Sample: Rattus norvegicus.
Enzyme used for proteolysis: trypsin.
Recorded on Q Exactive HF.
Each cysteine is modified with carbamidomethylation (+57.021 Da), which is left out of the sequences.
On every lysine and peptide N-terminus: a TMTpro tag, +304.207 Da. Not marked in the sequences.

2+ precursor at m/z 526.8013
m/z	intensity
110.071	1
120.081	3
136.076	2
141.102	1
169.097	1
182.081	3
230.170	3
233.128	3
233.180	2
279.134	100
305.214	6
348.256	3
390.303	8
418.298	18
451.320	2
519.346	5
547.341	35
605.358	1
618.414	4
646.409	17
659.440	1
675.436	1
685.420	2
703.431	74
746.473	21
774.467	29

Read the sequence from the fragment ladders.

The uncharged mass of the precursor at m/z 526.8013 (2+) is 1051.588 Da.

The b ladder begins at 1.007 (a proton) and is read from the N-terminus:
b1 418.298: +417.291 = L/I with the terminal +304.21
b2 547.341: +129.043 = E
b3 646.409: +99.068 = V
b4 703.431: +57.022 = G
b5 774.467: +71.036 = A
Gap between the last b ion and the whole peptide (MH+, less water): 260.12 = maybe L/I + M(+15.99), or P + Y; order not shown

Combined: LEVGA[gap 260.12]. These steps give only the mass of each gap. Any L could be I.

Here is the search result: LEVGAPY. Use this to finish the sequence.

260.12: PY, 260.116 by calculation
Peptide mass: 1051.587 Da (calculated).

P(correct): 0.99
Labelled peaks:
136.076 → imm Y
141.102 → AP-28 internal
169.097 → AP internal
182.081 → y1
279.134 → y2
305.214 → whole tag
390.303 → a1
418.298 → b1
519.346 → a2
547.341 → b2
618.414 → a3
646.409 → b3
675.436 → a4
685.420 → b4-18
703.431 → b4
746.473 → a5
774.467 → b5